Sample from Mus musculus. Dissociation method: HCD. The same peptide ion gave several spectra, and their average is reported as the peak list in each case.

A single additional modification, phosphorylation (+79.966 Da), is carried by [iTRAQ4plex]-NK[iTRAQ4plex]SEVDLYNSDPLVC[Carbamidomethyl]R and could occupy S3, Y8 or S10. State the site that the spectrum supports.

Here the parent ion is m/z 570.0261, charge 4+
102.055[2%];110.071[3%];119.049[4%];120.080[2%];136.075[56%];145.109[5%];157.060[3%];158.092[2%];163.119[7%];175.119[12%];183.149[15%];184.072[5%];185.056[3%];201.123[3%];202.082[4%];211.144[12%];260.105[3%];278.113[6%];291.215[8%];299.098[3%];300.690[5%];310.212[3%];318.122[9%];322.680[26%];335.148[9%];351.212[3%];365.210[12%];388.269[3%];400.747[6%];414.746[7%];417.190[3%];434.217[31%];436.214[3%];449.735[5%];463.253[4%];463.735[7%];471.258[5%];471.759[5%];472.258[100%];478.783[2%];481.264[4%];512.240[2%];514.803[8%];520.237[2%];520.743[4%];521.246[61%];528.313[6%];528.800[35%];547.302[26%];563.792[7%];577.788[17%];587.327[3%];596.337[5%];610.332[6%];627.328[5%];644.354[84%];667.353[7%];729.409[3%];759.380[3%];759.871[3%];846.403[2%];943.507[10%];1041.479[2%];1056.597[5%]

With the modification on S3 there is a fit to b5++ at 463.735, b6++ at 521.246 and b7++ at 577.788; with it on Y8 there is not. Compatible with b5++ at 463.735, b6++ at 521.246 and b7++ at 577.788: S3. Not compatible: S10. The position is S3, as in [iTRAQ4plex]-NK[iTRAQ4plex]S[Phospho]EVDLYNSDPLVC[Carbamidomethyl]R.

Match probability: 0.99
Peak identities: 102.055 Imm-E; 136.075 Imm-Y; 145.109 cleaved tag; 158.092 y1-NH3; 175.119 y1; 183.149 PL-CO internal; 184.072 NS-H2O internal; 202.082 NS internal; 211.144 PL internal; 260.105 VC[Carbamidomethyl] internal; 278.113 YN internal; 300.690 b3-H3PO4++; 310.212 PLV internal; 318.122 y2-NH3; 322.680 y5++; 335.148 y2; 365.210 b4-H3PO4++; 414.746 b5-H3PO4++; 417.190 y3-NH3; 434.217 y3; 463.735 b5++; 472.258 b6-H3PO4++; 512.240 b6-H2O++; 521.246 b6++; 528.800 b7-H3PO4++; 547.302 y4; 577.788 b7++; 610.332 b8-H3PO4++; 627.328 y5-NH3; 644.354 y5; 667.353 b9-H3PO4++; 729.409 b4-H3PO4; 759.380 y6; 846.403 y7; 943.507 b6-H3PO4; 1041.479 b6; 1056.597 b7-H3PO4